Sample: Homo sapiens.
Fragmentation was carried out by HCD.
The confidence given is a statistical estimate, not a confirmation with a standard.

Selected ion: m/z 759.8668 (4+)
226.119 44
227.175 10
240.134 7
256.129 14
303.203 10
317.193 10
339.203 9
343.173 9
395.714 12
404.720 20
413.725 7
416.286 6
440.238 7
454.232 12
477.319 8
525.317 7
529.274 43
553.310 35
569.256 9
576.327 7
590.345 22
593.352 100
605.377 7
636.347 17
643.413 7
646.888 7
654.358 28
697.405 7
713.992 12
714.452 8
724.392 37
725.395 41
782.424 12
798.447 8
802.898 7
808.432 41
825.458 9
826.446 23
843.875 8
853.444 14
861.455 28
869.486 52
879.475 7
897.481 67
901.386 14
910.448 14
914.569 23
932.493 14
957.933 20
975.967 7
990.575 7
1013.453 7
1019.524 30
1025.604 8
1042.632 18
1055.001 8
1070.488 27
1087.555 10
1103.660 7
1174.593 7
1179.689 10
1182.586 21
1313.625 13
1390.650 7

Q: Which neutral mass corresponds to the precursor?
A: It comes to 3035.438 Da, via (m/z − 1.00728) × 4.

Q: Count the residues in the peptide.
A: Number of residues: 27.

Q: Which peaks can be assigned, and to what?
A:
226.119 internal-PQ
339.203 internal-PQL
343.173 b3
404.720 b8-H2O++
413.725 b8++
440.238 b9-H2O++
454.232 internal-PQLD
525.317 a5
553.310 b5
569.256 internal-PQLDD
576.327 y5-NH3
593.352 y5
636.347 b6-H2O
654.358 b6
697.405 a7
713.992 y18+++
724.392 y6
725.395 b7
798.447 a8
808.432 b8-H2O
826.446 b8
843.875 y14++
861.455 y7
869.486 a9
879.475 b9-H2O
897.481 b9
901.386 y15++
932.493 y8
957.933 y16++
1013.453 y17-NH3++
1019.524 y9
1070.488 y18++
1182.586 y10
1313.625 y11

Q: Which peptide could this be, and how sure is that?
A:
  DRAPLTATAPQLDDEEMYSAHMPAHLR 99%

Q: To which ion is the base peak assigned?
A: The m/z 593.352 peak is y5, meaning the last 5 residues (PAHLR), charge 1+.

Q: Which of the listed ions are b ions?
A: b3, b5, b6, b7, b8 and b9.